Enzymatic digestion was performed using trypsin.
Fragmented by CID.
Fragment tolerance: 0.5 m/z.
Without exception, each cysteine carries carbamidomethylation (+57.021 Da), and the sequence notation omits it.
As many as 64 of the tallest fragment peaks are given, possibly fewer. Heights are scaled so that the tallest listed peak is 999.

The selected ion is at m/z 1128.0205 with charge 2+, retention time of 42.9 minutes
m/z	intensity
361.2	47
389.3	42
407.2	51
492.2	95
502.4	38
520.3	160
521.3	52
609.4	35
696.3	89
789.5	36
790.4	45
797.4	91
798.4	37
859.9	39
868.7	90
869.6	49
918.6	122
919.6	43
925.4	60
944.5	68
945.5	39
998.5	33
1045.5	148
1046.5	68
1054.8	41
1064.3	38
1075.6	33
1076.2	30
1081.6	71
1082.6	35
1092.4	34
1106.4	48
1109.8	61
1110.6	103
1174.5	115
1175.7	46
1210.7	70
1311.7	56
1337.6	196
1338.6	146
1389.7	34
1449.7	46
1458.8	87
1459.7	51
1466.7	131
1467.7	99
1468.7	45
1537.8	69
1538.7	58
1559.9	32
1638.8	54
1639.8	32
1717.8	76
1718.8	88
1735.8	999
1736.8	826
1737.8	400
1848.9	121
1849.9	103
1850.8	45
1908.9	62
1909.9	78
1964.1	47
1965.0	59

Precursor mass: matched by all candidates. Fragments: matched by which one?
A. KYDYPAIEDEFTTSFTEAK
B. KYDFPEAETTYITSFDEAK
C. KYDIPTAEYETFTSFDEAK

The peptide is KYDIPTAEYETFTSFDEAK (C). A count of matched b and y ions gives 7 for A, 14 for B and 27 for C.

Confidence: secure, 99%
Peaks accounted for: b_3-H2O at 389.3; b_3 at 407.2; a_4 at 492.2; b_4-H2O at 502.4; b_4 at 520.3; b_4 13C at 521.3; y_5 at 609.4; y_6 at 696.3; b_7 at 789.5; y_7 at 797.4; y_7 13C at 798.4; y_15(2+) at 868.7; b_8 at 918.6; b_8 13C at 919.6; y_8 at 944.5; y_8 13C at 945.5; y_9 at 1045.5; y_9 13C at 1046.5; y_18(2+) at 1064.3; b_9 at 1081.6; b_9 13C at 1082.6; y_10 at 1174.5; y_10 13C at 1175.7; b_10 at 1210.7; b_11 at 1311.7; y_11 at 1337.6; y_11 13C at 1338.6; y_12-NH3 at 1449.7; b_12 at 1458.8; b_12 13C at 1459.7; y_12 at 1466.7; y_12 13C at 1467.7; y_13 at 1537.8; y_13 13C at 1538.7; b_13 at 1559.9; y_14 at 1638.8; y_14 13C at 1639.8; y_15-H2O at 1717.8; y_15-NH3 at 1718.8; y_15 at 1735.8; y_15 13C at 1736.8; y_16 at 1848.9; y_16 13C at 1849.9; b_16 at 1908.9; b_16 13C at 1909.9; y_17 at 1964.1; y_17 13C at 1965.0